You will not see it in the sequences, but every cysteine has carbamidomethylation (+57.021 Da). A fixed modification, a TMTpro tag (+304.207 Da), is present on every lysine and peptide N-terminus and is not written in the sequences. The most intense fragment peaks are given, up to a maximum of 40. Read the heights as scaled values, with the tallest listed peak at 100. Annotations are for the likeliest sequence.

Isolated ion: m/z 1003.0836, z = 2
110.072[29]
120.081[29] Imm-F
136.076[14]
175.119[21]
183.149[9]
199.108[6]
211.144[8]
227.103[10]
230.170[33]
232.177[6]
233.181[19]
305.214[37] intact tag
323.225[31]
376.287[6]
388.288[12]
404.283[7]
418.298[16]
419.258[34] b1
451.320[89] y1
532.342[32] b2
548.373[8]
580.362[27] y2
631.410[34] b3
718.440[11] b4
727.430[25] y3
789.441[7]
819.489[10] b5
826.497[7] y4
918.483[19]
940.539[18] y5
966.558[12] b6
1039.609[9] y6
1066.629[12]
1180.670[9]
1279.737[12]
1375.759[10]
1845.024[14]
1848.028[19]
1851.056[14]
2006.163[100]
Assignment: NLVSTFVNVFEK (99%)
Mods: only the fixed ones
Matched intensity: 45%
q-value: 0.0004
Protein match: Pre-mRNA cleavage complex 2 protein Pcf11 (PCF11, A0A9F2WCH9)
Residues: 104-115
Protein's organism: Python bivittatus

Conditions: Sample: Python bivittatus. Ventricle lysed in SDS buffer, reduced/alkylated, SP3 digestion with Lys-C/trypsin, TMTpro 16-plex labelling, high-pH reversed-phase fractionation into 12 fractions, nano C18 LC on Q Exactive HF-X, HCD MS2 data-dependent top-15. Sample details: material: heart ventricle tissue; mixed: pooled feeding timepoints (TMT multiplex). The protease used was trypsin. Tandem mass spectra were obtained on Q Exactive HF-X. Processing: isotope clusters collapsed and converted to charge 1; other peaks left as measured.